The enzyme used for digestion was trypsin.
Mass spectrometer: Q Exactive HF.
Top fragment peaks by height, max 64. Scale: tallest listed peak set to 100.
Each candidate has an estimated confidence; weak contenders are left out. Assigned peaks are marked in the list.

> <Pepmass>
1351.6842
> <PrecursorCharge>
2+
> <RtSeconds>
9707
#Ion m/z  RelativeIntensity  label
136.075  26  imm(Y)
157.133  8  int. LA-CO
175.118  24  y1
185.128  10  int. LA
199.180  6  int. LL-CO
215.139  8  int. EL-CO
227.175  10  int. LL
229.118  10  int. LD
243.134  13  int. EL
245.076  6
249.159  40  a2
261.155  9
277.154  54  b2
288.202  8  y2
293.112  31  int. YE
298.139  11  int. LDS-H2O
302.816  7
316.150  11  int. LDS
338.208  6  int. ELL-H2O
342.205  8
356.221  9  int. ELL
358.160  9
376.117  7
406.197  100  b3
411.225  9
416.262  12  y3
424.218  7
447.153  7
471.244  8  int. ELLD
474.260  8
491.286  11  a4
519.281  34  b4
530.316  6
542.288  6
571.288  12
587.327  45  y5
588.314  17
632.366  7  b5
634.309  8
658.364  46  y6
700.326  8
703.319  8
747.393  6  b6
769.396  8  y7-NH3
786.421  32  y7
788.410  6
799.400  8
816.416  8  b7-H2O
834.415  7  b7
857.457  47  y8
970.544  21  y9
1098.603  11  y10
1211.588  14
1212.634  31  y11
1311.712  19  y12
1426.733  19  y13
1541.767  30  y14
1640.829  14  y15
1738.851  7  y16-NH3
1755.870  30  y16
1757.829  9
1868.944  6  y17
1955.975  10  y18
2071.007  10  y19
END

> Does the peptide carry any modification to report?
No reportable modification.

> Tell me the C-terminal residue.
Arginine, i.e. R.

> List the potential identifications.
IYELLDSIDVDDVNQLAQAGNQIR (very high, 99%)